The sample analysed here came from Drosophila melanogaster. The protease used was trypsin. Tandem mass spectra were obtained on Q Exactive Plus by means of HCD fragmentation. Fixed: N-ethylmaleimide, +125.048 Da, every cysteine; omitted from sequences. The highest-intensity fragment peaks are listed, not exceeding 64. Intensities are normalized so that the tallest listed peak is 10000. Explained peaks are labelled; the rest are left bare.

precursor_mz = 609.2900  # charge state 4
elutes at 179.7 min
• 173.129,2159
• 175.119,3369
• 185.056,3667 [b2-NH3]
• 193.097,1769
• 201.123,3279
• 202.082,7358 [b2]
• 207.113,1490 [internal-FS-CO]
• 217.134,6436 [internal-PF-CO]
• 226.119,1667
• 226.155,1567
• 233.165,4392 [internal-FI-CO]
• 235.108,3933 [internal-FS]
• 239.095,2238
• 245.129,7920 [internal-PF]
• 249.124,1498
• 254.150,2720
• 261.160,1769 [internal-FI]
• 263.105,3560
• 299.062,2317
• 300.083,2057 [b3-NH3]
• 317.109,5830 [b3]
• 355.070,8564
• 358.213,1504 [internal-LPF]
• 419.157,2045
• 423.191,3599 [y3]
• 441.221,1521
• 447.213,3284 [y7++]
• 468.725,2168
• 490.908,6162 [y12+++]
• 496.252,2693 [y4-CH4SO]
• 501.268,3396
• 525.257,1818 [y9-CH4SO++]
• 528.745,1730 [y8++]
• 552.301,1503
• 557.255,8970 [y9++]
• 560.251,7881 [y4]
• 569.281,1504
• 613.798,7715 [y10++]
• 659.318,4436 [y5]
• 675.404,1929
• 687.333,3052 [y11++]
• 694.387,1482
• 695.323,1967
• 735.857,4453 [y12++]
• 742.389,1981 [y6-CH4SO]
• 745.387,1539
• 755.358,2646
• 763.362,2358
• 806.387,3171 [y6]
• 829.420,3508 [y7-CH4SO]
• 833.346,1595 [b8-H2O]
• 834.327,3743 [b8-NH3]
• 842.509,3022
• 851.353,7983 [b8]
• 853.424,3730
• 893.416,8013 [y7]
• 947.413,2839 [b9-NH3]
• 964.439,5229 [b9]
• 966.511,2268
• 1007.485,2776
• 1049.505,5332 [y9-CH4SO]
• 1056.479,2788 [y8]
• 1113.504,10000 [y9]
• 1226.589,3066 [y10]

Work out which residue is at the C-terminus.
It is lysine (K).

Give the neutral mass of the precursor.
Result 2433.131 Da; calc: (m/z − 1.00728) × 4.

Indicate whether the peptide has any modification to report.
Yes, it is modified: oxidation on M19.

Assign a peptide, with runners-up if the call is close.
SNDFSGKDLPFIGYSFVHM(ox)EK
Confidence: 0.99
Could also be: none found